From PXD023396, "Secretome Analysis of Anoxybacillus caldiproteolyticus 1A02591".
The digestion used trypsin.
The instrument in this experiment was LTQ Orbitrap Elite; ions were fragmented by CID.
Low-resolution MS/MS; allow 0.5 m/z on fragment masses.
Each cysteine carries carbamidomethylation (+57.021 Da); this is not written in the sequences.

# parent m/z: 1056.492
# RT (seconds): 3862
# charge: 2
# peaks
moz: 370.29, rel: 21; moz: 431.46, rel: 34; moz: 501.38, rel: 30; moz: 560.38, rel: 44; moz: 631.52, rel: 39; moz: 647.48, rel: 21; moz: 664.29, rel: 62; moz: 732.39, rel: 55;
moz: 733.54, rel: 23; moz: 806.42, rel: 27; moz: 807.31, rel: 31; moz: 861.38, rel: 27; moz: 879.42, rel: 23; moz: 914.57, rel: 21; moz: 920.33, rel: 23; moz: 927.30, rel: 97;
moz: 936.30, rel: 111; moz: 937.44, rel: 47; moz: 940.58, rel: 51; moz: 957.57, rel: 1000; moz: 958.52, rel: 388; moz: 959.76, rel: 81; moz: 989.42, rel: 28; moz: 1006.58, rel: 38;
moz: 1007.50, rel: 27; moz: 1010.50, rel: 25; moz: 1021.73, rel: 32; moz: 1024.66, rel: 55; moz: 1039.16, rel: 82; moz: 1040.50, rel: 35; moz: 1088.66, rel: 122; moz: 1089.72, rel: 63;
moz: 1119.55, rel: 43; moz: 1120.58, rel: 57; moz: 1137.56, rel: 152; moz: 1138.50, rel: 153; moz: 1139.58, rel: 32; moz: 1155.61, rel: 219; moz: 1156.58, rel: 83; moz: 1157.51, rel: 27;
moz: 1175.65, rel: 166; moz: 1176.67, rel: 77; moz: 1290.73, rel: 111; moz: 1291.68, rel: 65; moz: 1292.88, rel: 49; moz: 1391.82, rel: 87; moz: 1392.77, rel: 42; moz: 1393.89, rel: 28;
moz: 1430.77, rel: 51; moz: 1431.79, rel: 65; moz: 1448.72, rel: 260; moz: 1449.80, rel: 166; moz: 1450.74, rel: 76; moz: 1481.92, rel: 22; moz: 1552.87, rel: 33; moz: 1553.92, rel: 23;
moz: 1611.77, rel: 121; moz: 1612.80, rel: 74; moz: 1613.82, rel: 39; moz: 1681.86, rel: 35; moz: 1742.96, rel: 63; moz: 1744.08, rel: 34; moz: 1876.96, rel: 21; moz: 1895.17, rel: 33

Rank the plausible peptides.
* LQQMYGTDSMPQTAENVAK: 0.99

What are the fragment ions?
- 370.29: b3+
- 431.46: y4+
- 501.38: b4+
- 560.38: y5+
- 631.52: y6+
- 647.48: b5-NH3+
- 664.29: b5+
- 732.39: y7+
- 733.54: y7+ M+1
- 806.42: y15++
- 920.33: b8-NH3+
- 927.30: y17-H2O++
- 936.30: y17++
- 940.58: y9-NH3+
- 957.57: y9+
- 958.52: y9+ M+1
- 1006.58: b9-H2O+
- 1024.66: b9+
- 1088.66: y10+
- 1089.72: y10+ M+1
- 1137.56: b10-H2O+
- 1138.50: b10-NH3+
- 1139.58: b10-NH3+ M+1
- 1155.61: b10+
- 1156.58: b10+ M+1
- 1175.65: y11+
- 1176.67: y11+ M+1
- 1290.73: y12+
- 1291.68: y12+ M+1
- 1391.82: y13+
- 1392.77: y13+ M+1
- 1430.77: y14-H2O+
- 1431.79: y14-NH3+
- 1448.72: y14+
- 1449.80: y14+ M+1
- 1552.87: b14+
- 1553.92: b14+ M+1
- 1611.77: y15+
- 1612.80: y15+ M+1
- 1681.86: b15+
- 1742.96: y16+
- 1744.08: y16+ M+1
- 1876.96: b17-H2O+